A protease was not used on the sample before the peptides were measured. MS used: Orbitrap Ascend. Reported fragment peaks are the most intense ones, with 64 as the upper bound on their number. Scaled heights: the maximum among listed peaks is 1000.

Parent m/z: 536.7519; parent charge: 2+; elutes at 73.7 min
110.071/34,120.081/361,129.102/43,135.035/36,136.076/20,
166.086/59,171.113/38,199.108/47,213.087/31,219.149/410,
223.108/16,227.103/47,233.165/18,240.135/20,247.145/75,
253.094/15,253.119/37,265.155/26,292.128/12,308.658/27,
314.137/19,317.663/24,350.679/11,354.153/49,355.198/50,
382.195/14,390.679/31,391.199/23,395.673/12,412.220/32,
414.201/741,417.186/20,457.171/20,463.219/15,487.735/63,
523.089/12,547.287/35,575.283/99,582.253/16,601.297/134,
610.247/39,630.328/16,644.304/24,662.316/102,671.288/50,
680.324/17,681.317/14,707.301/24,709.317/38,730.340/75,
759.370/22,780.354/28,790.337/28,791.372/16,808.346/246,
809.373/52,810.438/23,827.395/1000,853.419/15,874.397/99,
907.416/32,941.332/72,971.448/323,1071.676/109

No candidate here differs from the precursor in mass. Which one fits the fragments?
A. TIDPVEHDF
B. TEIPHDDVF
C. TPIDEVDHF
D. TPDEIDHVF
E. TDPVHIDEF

Candidate D. The b and y ion matches total 3 for A, 5 for B, 5 for C, 11 for D and 5 for E.

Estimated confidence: 0.99
Matched peaks: {"H immonium": 110.071, "F immonium": 120.081, "y1": 166.086, "a2": 171.113, "b2": 199.108, "y2-H2O": 247.145, "y2": 265.155, "b3": 314.137, "b7-H2O++": 395.673, "y5": 630.328, "b6": 671.288, "int. PDEIDH": 707.301, "y6": 759.370, "a7": 780.354, "b7-H2O": 790.337, "b7": 808.346, "y7": 874.397, "b8": 907.416, "y8": 971.448}